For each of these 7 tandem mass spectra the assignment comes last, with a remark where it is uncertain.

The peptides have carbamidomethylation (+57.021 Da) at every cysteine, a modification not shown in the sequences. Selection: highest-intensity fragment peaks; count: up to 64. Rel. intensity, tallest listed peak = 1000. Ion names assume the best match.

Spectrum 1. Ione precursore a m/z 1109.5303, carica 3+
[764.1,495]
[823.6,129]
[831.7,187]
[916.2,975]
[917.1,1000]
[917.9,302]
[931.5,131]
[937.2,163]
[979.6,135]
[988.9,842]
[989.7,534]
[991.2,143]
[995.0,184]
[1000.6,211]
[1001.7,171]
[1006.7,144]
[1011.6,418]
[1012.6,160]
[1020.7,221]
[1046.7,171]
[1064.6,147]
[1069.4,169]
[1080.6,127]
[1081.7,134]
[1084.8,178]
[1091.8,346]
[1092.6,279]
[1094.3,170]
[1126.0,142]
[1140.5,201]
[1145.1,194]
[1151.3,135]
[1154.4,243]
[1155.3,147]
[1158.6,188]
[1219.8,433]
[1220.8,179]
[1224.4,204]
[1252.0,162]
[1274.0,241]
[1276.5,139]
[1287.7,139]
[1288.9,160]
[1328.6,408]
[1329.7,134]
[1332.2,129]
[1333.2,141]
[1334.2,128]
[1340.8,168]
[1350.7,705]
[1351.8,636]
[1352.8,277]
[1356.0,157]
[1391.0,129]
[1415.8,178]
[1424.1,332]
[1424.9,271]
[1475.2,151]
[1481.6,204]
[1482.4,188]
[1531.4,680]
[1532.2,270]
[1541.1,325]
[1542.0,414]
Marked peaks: 988.9 b18 2+ | 1350.7 y12 | 1351.8 y12 M+1 | 1011.6 y9 | 1424.1 y26 2+ | 1541.1 b28 2+ | 1224.4 y23 2+ | 1140.5 y10 | 831.7 b15 2+ | 1340.8 b24 2+ | 1012.6 y9 M+1
Interpretation: HKVDHYVFVSSAGAYKADPIEPMHVEGDAR with an M+1 precursor 55%

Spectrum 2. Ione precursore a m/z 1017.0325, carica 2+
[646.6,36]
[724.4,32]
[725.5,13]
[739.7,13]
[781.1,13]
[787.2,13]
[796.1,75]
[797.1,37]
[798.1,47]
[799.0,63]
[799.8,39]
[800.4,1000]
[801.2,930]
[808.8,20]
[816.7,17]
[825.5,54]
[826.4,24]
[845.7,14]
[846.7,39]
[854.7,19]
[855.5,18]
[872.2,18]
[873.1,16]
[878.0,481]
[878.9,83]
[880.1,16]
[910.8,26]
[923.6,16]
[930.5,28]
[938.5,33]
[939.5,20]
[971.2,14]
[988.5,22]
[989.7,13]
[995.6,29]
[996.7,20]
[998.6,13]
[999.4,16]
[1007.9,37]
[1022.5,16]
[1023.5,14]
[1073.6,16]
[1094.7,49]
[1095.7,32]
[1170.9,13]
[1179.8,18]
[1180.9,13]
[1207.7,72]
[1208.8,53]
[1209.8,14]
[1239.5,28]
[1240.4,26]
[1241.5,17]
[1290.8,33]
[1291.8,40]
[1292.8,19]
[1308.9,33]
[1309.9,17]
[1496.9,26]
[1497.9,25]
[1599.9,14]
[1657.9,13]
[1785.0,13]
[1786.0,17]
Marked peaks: 1207.7 b11 | 825.5 y8 | 1208.8 b11 M+1 | 1094.7 b10 | 1291.8 b12-NH3 | 938.5 y9 | 1290.8 b12-H2O | 1308.9 b12 | 724.4 y7 | 1095.7 b10 M+1 | 995.6 b9 | 910.8 y17 2+ | 1496.9 b14 | 1497.9 b14 M+1 | 826.4 y8 M+1 | 996.7 b9 M+1 | 939.5 y9 M+1 | 1292.8 b12-NH3 M+1 | 1309.9 b12 M+1 | 1786.0 b17 M+1 | 725.5 y7 M+1 | 1785.0 b17
Interpretation: VLLQAGRQEVITGMCGATK with an M+1 precursor 90%

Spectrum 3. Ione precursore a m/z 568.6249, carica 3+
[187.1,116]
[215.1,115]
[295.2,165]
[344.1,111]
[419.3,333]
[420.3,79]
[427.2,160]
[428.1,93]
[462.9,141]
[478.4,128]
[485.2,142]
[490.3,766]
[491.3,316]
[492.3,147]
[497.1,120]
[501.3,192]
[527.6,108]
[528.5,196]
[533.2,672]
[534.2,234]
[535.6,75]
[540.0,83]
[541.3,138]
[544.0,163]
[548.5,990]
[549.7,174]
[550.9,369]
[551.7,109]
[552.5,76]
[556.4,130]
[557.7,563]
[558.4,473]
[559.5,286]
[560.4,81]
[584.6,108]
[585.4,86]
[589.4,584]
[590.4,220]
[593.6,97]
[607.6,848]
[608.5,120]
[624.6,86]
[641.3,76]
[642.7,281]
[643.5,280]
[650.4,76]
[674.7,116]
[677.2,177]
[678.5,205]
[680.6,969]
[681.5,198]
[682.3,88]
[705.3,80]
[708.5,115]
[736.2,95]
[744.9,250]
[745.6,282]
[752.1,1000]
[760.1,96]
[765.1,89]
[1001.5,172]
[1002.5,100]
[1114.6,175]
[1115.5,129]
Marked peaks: none
Interpretation: no reliable match

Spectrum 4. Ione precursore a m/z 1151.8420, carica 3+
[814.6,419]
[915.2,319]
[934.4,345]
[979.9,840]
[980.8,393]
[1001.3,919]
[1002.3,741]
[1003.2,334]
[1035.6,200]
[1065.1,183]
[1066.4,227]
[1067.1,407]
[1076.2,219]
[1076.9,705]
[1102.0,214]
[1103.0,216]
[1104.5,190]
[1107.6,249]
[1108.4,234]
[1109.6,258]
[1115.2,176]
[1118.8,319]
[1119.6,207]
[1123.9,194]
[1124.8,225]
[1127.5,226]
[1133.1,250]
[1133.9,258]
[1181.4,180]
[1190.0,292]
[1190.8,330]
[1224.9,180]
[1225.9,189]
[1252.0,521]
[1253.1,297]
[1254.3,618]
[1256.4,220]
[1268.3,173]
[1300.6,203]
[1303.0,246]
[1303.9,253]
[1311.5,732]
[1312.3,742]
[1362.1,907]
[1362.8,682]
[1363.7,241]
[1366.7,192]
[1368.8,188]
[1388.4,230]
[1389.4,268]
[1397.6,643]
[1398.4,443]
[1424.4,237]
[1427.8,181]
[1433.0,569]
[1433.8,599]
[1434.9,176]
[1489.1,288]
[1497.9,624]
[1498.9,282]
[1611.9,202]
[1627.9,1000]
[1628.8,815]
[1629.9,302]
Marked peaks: 1362.1 y26 2+ | 1311.5 y25 2+ | 1397.6 y27 2+ | 1254.3 y24 2+ | 1433.0 y28 2+ | 1118.8 y20 2+ | 1190.0 y22 2+ | 1303.9 b26 2+ | 1107.6 y9 | 1127.5 b12-NH3 | 1366.7 y11 | 1225.9 y23 2+ | 1368.8 b27 2+
Interpretation: TEEVEAATNGAAASN(+0.98)GHASANMMQFDELSDIIR with an M+2 precursor 30%; alternatively TEEVEAATNGAAASNGHASAN(+0.98)MMQFDELSDIIR with an M+2 precursor 5%; alternatively TEEVEAATN(+0.98)GAAASNGHASANMMQFDELSDIIR with an M+2 precursor 5%

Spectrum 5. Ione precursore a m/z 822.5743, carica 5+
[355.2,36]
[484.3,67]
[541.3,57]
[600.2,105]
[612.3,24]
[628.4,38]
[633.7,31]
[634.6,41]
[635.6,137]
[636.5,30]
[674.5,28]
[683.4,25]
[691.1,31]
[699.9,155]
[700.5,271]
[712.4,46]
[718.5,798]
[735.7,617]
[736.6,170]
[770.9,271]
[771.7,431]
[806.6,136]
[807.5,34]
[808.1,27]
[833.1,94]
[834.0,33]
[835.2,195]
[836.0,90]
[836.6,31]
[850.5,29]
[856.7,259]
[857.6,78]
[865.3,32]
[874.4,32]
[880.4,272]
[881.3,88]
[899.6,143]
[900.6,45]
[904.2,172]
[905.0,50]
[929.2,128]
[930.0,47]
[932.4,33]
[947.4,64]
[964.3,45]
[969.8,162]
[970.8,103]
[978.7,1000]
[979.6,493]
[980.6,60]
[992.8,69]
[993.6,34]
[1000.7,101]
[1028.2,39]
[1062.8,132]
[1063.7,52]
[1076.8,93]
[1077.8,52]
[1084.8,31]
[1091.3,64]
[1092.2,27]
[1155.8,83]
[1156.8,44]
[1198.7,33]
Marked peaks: 978.7 b18 2+ | 735.7 y14 2+ | 880.4 b26 3+ | 770.9 y15 2+ or b22 3+ | 856.7 b25 3+ | 835.2 y17 2+ | 699.9 y13 2+ | 899.6 y18 2+ | 635.6 y12 2+ | 806.6 y16 2+ | 1062.8 b20 2+ | 929.2 b17 2+ | 833.1 b24 3+ | 1076.8 y22 2+ | 1155.8 b22 2+ | 1028.2 y21 2+ | 1198.7 y11
Interpretation: EGDEEKPEGEEVKAAEEVPAGEEGAAAEAPAAEAPKEEEK with an M+2 precursor 90%
Organism: Chlamydomonas reinhardtii

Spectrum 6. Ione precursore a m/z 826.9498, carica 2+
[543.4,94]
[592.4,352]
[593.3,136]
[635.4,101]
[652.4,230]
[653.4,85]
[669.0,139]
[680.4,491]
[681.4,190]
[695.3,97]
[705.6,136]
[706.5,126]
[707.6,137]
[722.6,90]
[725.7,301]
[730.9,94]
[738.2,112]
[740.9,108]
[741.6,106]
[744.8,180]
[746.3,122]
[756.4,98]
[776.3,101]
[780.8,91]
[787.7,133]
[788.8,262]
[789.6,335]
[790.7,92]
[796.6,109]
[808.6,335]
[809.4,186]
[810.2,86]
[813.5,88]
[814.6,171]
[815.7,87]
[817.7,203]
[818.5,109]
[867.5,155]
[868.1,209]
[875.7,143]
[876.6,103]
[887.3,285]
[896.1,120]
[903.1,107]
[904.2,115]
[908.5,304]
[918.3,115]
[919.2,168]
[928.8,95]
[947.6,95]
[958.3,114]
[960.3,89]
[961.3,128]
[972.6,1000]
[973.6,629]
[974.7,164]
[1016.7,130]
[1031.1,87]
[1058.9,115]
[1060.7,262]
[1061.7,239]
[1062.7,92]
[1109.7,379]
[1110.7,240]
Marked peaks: 972.6 y10 | 973.6 y10 M+1 | 680.4 b6 | 1109.7 y11 | 592.4 y6 | 725.7 y14 2+ | 1060.7 b10 | 1110.7 y11 M+1 | 652.4 a6 | 817.7 prec-H2O 2+ | 681.4 b6 M+1 | 875.7 y9 | 705.6 y7 | 593.3 y6 M+1 | 818.5 y8 | 876.6 y9 M+1 | 947.6 b9 | 543.4 b5
Interpretation: AMLNIHPGLLPSFGGK with an M+1 precursor 99%
Organism: Chlamydomonas reinhardtii

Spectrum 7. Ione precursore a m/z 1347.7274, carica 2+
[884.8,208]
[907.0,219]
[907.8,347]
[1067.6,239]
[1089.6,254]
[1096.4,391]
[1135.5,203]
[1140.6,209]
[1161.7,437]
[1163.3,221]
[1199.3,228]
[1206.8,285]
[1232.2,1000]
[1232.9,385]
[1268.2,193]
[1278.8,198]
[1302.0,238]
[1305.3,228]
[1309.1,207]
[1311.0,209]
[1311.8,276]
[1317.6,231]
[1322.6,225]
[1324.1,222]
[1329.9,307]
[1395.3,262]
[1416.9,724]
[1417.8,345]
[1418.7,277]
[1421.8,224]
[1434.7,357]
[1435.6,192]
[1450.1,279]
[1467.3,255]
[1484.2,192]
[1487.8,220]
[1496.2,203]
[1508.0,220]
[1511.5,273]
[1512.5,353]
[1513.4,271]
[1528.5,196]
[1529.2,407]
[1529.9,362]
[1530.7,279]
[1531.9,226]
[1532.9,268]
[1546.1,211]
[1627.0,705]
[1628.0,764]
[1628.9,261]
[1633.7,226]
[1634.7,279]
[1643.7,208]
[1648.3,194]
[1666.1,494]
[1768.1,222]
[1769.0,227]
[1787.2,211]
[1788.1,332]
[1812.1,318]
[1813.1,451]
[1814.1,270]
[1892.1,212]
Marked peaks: 1628.0 y16 M+1 | 1416.9 y14 | 1627.0 y16 | 1529.9 y15 | 1417.8 y14 M+1 | 1788.1 b19 | 1812.1 y18 | 1206.8 y12 | 1067.6 b11 | 1163.3 y23 2+
Interpretation: LALALGDEVGQPLPLAAASNAQYIAAR with an M+1 precursor 60%

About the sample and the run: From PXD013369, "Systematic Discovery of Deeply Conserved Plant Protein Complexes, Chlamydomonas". Sample organism: Chlamydomonas reinhardtii. Recorded for this sample: run type: fraction series; strain: UTEX 2337 (cell wall-less); material: whole cells; extract: nuclear extract (CelLytic PN kit); method: size exclusion fractionation (BioSep-SEC-s4000), Orbitrap Fusion; fraction: 34. The peptides come from proteins digested with trypsin. Fragment masses are of low resolution, good to about 0.5 m/z.